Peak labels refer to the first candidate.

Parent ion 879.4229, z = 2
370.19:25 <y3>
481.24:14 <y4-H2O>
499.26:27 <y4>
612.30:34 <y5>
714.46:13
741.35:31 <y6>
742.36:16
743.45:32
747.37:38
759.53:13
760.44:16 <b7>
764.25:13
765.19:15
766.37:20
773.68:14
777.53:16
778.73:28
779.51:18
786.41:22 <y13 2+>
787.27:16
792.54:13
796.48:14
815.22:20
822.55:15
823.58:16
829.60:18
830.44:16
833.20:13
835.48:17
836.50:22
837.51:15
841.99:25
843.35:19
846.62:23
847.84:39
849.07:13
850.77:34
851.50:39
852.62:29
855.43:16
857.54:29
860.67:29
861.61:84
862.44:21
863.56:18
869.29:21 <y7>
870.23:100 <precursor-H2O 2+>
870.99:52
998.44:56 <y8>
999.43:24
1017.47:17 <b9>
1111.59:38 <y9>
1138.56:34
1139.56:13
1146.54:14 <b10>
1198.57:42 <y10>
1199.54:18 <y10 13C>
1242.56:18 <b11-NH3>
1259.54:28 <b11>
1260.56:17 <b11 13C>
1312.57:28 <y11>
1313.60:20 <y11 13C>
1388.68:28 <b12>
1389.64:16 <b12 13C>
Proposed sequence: VSQMNSLEQELETIH
Assignment confidence: firm
Modified residues: none | Precursor mass error: +0.6 ppm | Cleavages seen: 10 of 14 | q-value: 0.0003

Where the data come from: Experimental condition: run type: standard; material: synthetic tryptic peptide pool. The fragmentation method was CID, and the measurements were made on Orbitrap Fusion ETD. Fragments were measured at unit resolution, so match them within 0.5 m/z. Source: synthetic peptides.